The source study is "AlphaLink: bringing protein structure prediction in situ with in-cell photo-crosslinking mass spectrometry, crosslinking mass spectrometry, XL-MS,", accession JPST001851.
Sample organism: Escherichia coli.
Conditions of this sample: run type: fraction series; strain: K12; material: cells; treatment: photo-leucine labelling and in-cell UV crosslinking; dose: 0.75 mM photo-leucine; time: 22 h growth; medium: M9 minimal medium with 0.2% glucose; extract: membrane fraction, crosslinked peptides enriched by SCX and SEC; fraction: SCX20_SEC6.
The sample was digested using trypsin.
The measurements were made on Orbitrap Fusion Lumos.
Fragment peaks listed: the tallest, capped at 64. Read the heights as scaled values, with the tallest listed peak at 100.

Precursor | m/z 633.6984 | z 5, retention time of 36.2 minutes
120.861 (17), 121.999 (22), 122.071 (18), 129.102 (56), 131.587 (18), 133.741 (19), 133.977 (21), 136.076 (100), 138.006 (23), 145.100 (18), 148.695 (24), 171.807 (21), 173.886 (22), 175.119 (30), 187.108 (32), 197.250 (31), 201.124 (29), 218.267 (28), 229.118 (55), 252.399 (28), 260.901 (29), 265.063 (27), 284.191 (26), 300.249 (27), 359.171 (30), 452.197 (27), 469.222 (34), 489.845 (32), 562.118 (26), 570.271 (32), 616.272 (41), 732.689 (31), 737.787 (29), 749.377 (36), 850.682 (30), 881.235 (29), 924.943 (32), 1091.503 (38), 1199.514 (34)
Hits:
* LDLYGKVDGLHYFSDNKDVDGDQTYMR - possible, 60%
* something unlisted - possible, 40%
Observed mass: 3163.456 Da
Annotated peaks: {"y(1)+": 175.12, "y(3)+": 469.22, "y(4)+": 570.27, "b(2)+": 229.12, "y(3)-NH3+": 452.20, "a(2)+": 201.12, "imm(Y)": 136.08}